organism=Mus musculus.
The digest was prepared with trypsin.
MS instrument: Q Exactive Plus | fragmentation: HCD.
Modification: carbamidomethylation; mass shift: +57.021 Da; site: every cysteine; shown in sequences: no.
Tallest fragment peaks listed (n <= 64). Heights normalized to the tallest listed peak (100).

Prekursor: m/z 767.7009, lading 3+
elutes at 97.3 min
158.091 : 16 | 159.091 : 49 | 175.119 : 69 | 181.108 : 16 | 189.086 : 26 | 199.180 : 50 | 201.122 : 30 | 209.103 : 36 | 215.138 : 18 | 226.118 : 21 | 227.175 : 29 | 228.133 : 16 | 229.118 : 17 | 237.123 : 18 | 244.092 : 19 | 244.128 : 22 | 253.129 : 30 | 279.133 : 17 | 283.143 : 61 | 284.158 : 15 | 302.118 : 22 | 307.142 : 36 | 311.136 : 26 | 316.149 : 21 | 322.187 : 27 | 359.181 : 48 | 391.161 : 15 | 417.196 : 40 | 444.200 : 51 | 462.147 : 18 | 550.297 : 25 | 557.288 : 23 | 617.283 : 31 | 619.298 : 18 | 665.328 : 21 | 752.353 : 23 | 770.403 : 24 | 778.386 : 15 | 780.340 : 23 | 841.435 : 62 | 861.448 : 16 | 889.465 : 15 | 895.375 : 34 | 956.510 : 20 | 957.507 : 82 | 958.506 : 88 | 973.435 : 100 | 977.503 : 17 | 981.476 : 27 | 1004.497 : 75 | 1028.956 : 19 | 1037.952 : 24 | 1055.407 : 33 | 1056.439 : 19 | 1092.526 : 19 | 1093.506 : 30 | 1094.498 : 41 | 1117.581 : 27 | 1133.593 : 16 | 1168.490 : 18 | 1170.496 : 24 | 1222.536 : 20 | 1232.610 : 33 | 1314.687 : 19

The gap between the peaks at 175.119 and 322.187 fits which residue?
The gap amounts to 147.068; the matching residue is phenylalanine (F) at residue mass 147.068.

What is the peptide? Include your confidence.
1. ILEPRPQSPDLCDDDVEFR - confident

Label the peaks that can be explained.
175.12 is y1+, 322.19 is y2+, 226.12 is y3++, 550.30 is y4+, 665.33 is y5+, 895.38 is y7+, 1055.41 is y8+, 1168.49 is y9+, 973.44 is y16++, 1037.95 is y17++, 1094.50 is y18++, 227.18 is b2+, 1133.59 is b10+, 158.09 is y1-NH3+, 1028.96 is y17-H2O++, 199.18 is a2+

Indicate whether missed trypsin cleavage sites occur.
No missed cleavages.

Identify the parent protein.
Septin-4 (Septin4, P28661), residues 61 to 79.